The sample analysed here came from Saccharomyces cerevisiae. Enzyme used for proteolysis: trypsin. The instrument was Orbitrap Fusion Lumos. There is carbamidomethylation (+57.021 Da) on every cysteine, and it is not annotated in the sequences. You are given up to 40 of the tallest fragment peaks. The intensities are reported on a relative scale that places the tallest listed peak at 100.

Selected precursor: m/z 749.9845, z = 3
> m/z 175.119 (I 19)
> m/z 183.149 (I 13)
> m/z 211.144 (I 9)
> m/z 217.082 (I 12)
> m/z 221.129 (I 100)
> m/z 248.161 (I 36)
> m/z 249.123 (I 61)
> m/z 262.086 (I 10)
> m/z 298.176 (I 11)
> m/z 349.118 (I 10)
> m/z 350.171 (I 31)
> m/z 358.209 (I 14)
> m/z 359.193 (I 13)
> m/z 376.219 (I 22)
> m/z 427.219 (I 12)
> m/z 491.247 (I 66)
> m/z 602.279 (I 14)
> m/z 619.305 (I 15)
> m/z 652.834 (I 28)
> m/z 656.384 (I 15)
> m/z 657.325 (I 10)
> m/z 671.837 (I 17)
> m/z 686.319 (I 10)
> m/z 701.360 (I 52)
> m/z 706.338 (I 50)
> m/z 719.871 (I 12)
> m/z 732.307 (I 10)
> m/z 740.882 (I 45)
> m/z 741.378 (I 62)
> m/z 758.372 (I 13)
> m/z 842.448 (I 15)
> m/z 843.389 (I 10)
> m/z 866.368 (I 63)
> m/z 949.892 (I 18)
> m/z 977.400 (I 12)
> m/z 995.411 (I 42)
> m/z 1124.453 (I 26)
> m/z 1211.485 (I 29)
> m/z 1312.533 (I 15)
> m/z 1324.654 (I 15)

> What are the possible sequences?
TFTPLSECTSEECSQN[Deamidated]QTK (firm)

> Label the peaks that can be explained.
- y2, 248.161
- y3, 376.219
- y4, 491.247
- y5, 619.305
- y6, 706.338
- y7, 866.368
- y8, 995.411
- y9, 1124.453
- y10, 1211.485
- y11, 1312.533
- y16 2+, 949.892
- b2, 249.123
- b3, 350.171
- y3-H2O, 358.209
- y3-NH3, 359.193
- y5-NH3, 602.279
- y8-H2O, 977.400
- b7-H2O, 758.372
- a2, 221.129
- internal PL-CO, 183.149
- internal PL, 211.144
- internal SE, 217.082
- internal CT, 262.086
- internal PLS, 298.176
- internal CTS, 349.118
- internal PLSE, 427.219

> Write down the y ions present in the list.
y2, y3, y4, y5, y6, y7, y8, y9, y10, y11 and y16.

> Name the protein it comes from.
DNA replication licensing factor MCM7 (MCM7, P38132), residues 277 to 295.

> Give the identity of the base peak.
That peak, m/z 221.129, is a2: the first 2 residues (TF), charge 1+, minus CO.

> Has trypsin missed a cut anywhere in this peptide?
Count: 0.